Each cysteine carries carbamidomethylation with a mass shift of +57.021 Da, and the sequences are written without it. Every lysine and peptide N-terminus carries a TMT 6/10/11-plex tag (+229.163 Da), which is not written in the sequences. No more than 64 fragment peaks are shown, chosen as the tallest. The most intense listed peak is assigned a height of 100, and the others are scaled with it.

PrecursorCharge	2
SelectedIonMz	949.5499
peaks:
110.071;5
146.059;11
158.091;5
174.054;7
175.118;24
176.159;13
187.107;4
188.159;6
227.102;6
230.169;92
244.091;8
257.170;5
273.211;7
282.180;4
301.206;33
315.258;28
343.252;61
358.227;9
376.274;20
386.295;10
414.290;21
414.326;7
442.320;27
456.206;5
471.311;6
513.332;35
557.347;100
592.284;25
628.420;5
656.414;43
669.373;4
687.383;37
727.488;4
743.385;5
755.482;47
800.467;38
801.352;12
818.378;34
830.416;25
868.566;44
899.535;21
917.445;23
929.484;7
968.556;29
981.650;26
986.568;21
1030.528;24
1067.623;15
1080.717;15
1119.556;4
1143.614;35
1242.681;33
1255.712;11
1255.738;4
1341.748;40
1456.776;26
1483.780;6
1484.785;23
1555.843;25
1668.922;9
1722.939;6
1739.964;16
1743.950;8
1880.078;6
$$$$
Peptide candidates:
* LVDVVLIVPETQGMR	99%
Mods: only the fixed ones
Precursor mass error: -3.0 ppm
Protein: VWFA domain-containing protein (NEMVEDRAFT_v1g225879, A8DW18)
Measured neutral mass: 1897.085 Da
Explained peaks:
y1	175.12
y5	592.28
y7	818.38
y8	917.45
y9	1030.53
y10	1143.61
y11	1242.68
y12	1341.75
y13	1456.78
y14	1555.84
b1	343.25
b2	442.32
b3	557.35
b4	656.41
b5	755.48
b6	868.57
b7	981.65
b8	1080.72
y1-NH3	158.09
y7-NH3	801.35
a1	315.26
a2	414.33
a4	628.42
a5	727.49
internal-PE	227.10
internal-PETQ	456.21
cleaved tag	230.17

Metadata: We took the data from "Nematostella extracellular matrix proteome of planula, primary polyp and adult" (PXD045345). The sample is from Nematostella vectensis. Conditions of this sample: material: decellularized mesoglea (extracellular matrix). Proteolysis: trypsin. Spectrometer: Q Exactive.